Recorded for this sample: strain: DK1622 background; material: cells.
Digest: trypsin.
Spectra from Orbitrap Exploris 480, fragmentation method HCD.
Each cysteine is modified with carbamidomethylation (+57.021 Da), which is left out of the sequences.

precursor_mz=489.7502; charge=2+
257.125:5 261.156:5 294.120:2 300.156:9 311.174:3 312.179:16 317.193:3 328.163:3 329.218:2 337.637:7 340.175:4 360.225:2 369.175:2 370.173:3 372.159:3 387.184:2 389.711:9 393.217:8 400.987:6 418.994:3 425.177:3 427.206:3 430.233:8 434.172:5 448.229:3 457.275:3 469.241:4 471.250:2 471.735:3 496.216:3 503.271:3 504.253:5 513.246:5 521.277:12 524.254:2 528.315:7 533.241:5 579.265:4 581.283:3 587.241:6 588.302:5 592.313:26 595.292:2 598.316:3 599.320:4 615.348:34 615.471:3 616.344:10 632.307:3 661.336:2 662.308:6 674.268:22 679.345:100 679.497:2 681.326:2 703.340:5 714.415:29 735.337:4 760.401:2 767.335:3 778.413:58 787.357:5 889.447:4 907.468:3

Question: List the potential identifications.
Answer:
1. AEVSAQM[Oxidation]VK [0.99]

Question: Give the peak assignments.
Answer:
393.217 → y3
521.277 → y4
592.313 → y5
679.345 → y6
340.175 → y6++
778.413 → y7
389.711 → y7++
300.156 → b3
387.184 → b4
329.218 → y3-CH4SO
457.275 → y4-CH4SO
504.253 → y4-NH3
528.315 → y5-CH4SO
615.348 → y6-CH4SO
661.336 → y6-H2O
714.415 → y7-CH4SO
760.401 → y7-H2O
889.447 → y8-H2O
369.175 → b4-H2O
434.172 → int. SAQM[Oxidation]
Likely co-fragmented peptide: KM[Oxidation]MTATLSCDHR (3+), giving y2 312.179, y3 427.206, b5 579.265, y4 587.241, y5 674.268, y6 787.357